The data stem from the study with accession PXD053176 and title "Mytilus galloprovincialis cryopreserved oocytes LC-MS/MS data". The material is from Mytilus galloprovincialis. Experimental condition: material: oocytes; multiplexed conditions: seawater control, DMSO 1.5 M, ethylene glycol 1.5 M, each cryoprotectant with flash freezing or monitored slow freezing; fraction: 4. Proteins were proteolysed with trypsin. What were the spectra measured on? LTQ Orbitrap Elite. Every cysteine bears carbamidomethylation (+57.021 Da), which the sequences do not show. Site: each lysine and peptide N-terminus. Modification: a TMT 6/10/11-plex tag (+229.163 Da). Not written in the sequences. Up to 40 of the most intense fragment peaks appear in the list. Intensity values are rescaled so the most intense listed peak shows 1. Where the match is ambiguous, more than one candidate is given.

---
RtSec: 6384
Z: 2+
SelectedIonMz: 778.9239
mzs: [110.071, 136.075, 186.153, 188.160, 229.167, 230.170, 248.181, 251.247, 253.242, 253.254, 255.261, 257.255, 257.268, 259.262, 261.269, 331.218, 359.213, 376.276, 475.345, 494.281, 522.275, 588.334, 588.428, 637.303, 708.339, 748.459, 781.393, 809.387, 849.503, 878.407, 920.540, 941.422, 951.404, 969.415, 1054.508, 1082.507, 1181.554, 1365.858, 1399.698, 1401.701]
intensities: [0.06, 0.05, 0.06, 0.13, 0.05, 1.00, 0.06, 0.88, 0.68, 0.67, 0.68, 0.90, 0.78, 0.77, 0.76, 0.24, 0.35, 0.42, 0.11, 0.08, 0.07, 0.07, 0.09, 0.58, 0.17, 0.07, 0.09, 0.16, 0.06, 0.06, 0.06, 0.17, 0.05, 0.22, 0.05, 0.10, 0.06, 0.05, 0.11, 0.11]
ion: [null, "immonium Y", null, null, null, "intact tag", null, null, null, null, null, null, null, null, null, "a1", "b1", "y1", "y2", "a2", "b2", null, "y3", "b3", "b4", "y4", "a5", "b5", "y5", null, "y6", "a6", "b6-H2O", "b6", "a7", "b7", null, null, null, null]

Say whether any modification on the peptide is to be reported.
No, none to report.

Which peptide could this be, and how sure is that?
#1 EYDATCLVK - 0.99